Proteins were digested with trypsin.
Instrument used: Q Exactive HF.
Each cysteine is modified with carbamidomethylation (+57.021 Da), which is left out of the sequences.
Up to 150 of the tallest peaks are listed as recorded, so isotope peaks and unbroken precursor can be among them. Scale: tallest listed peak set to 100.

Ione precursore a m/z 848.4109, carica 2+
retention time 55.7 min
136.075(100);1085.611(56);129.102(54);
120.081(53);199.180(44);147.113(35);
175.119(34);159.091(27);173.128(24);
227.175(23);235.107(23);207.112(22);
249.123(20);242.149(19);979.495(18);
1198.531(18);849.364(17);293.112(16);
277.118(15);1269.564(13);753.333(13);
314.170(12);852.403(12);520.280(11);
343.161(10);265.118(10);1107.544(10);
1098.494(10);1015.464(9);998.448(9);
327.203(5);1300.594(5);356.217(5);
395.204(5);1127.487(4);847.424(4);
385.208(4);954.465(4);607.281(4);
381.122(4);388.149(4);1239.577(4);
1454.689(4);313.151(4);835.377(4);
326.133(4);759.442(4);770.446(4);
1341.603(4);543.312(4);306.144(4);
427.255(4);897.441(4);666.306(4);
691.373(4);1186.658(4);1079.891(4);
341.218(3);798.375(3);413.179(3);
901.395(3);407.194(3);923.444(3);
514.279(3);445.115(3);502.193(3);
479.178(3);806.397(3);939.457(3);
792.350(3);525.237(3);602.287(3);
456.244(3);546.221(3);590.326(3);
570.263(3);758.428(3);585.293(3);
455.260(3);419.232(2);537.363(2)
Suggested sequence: LLEAAAEYDEALMEK (0.99)
Modifications: none; Formula: C74H118N16O27S; Precursor error: -0.0 ppm; Bonds covered: 10 of 14; Residues whose order the peaks leave open: D9-A11, M13-E14
Peak annotations: 136.075 -> imm. Y, 129.102 -> y1-H2O, 199.180 -> a2, 147.113 -> y1, 227.175 -> b2, 1198.531 -> y10, 1269.564 -> y11, 314.170 -> internal-LEA, 520.280 -> y4, 343.161 -> internal-EAAA, 998.448 -> y8, 356.217 -> b3, 1127.487 -> y9, 385.208 -> internal-LEAA, 835.377 -> y7, 427.255 -> b4, 407.194 -> y3, 479.178 -> internal-AEYD